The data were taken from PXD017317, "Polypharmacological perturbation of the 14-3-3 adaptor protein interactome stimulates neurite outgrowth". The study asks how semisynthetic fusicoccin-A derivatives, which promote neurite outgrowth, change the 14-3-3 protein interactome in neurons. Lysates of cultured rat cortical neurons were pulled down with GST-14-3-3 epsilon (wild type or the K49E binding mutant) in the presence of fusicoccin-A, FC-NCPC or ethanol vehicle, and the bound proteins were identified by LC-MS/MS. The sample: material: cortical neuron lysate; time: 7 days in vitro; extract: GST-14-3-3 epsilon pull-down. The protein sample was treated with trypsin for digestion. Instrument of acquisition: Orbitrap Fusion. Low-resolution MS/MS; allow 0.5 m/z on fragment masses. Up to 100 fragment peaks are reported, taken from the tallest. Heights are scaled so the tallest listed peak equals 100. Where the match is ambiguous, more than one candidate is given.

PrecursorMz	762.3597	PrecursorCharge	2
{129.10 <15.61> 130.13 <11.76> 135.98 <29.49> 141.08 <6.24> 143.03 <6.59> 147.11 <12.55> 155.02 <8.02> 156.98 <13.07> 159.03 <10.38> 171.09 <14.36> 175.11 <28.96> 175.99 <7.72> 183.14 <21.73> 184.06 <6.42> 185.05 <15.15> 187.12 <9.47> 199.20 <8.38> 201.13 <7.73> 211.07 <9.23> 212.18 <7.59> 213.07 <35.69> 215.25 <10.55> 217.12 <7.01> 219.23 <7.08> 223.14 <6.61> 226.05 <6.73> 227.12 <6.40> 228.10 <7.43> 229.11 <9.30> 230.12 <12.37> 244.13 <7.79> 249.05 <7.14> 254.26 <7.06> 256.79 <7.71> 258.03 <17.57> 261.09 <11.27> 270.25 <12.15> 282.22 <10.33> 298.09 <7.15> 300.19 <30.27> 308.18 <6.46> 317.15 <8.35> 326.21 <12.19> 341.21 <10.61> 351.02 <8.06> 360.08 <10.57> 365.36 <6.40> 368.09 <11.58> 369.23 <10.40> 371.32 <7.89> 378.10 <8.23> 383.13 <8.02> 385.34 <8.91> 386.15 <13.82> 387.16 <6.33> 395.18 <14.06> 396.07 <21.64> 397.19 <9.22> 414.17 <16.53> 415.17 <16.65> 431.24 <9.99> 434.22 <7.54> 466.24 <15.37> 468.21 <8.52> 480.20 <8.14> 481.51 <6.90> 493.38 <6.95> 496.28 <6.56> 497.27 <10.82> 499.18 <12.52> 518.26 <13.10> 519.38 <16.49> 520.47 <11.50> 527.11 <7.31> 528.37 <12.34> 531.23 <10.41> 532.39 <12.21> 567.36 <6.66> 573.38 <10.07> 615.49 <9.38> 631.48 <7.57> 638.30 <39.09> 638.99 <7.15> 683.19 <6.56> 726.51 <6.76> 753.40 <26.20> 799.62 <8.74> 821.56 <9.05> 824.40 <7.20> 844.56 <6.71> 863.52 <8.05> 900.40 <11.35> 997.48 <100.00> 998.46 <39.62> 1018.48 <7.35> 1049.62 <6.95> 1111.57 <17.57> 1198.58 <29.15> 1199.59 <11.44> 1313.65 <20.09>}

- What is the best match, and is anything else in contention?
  {"IPDSNPFDATAGYR": "99%"}

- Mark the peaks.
  y1	175.11
y4	466.24
y5	567.36
y6	638.30
y8	900.40
y9	997.48
y11	1198.58
y12	1313.65
b2	211.07
b3	326.21
b5	527.11
b3-18	308.18
a2	183.14
a3	298.09
y3 or b4-18	395.18
a5 or y9(2+)	499.18
y10 or b11-18	1111.57
immonium Y	135.98
y9+i	998.46
y11+i	1199.59

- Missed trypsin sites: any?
  None were missed.

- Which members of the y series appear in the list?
  y1, y4, y5, y6, y8, y9, y11 and y12.